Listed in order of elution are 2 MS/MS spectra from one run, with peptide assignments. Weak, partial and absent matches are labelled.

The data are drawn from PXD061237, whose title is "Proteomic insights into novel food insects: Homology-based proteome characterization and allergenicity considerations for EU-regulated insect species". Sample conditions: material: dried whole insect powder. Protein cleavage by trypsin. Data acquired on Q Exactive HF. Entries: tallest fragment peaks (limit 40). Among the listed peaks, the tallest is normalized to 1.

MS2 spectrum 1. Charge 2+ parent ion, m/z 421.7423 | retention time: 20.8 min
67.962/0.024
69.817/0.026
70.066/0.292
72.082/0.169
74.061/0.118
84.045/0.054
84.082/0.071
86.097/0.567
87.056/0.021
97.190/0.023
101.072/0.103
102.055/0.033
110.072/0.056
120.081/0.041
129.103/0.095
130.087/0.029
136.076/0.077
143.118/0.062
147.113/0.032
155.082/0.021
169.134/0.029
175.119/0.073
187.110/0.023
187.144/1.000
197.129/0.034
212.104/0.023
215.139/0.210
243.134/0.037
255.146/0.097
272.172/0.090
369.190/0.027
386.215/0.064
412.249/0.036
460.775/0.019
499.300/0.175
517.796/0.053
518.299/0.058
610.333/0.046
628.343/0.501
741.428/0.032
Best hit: TLEINPR
Est. probability: 98%
Annotated peaks:
P immonium 70.066
a1 74.061
E-H2O immonium 84.045
L/I immonium 86.097
N immonium 87.056
E immonium 102.055
y1 175.119
a2 187.144
b2-H2O 197.129
internal NP 212.104
b2 215.139
internal LE 243.134
y2-NH3 255.146
y2 272.172
y3-NH3 369.190
y3 386.215
y4 499.300
y5-H2O 610.333
y5 628.343
y6 741.428

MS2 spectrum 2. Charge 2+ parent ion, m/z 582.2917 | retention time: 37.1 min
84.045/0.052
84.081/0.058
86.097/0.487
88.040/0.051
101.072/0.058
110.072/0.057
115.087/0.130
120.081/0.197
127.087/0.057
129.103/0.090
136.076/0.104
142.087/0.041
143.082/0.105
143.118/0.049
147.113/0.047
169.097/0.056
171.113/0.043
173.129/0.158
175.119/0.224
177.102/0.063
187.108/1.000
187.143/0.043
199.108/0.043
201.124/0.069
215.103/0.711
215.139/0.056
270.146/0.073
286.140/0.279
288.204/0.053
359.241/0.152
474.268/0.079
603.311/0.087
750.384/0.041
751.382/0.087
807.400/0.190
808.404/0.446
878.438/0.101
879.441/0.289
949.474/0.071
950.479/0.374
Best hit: DVAAPYREDK
Est. probability: 55%
Annotated peaks:
E-H2O immonium 84.045
K-NH3 immonium 84.081
a1 88.040
internal AA-CO 115.087
y1-H2O 129.103
Y immonium 136.076
internal AA 143.082
internal VA-CO 143.118
y1 147.113
internal AP 169.097
internal VA 171.113
a2 187.108
b2 215.103
b3 286.140
y6 807.400
y7 878.438
y8 949.474